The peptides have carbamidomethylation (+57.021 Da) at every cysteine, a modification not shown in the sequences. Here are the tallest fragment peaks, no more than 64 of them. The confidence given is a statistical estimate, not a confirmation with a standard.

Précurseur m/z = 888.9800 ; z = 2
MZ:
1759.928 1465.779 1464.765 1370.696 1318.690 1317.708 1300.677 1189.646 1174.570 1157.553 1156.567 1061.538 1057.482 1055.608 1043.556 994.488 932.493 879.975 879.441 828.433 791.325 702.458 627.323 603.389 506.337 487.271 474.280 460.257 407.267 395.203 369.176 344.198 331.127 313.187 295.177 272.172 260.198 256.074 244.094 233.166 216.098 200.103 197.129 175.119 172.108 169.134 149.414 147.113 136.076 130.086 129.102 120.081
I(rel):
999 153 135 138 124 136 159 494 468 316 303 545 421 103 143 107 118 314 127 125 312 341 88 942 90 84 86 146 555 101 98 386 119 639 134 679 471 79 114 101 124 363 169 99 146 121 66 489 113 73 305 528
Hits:
1. QALFQKEDDVPVFLK (prob. 0.99)
Theoretical neutral mass: 1775.9458 Da
Bond coverage: 12 of 14
Protein: Uncharacterized protein LOC113497545 (LOC113497545, A0A7E5VXD0)
Location: 78-92
Species: Trichoplusia ni
Measured neutral mass: 1775.945 Da
Order not fixed by the main ion series: Q1-A2
Fragment matches: 147.113 = y1 | 260.198 = y2 | 407.267 = y3 | 506.337 = y4 | 603.389 = y5 | 702.458 = y6 | 932.493 = y8 | 1061.538 = y9 | 1189.646 = y10 | 1317.708 = y11 | 1464.765 = y12 | 200.103 = b2 | 313.187 = b3 | 460.257 = b4 | 1174.570 = b10 | 1370.696 = b12 | 129.102 = y1-H2O | 130.086 = y1-NH3 | 1043.556 = y9-H2O | 1300.677 = y11-NH3 | 295.177 = b3-H2O | 828.433 = b7-NH3 | 1057.482 = b9-H2O | 1156.567 = b10-H2O | 1157.553 = b10-NH3 | 627.323 = b11-H2O²⁺ | 172.108 = a2 | 879.975 = p-H2O²⁺ | 169.134 = int VP-CO | 197.129 = int VP | 344.198 = int PVF | 120.081 = immonium F | 1465.779 = y12 iso1

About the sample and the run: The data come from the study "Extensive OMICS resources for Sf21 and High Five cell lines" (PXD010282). The study covers Spodoptera frugiperda and Trichoplusia ni. Conditions of this sample: strain: High Five; material: cells; extract: tryptic peptides, high pH reversed-phase prefractionated; method: MaxQuant Andromeda peak list, HCD FTMS. The peptides result from digestion with trypsin. Multiply charged fragments may be listed at their singly charged m/z, since the data were charge-deconvoluted.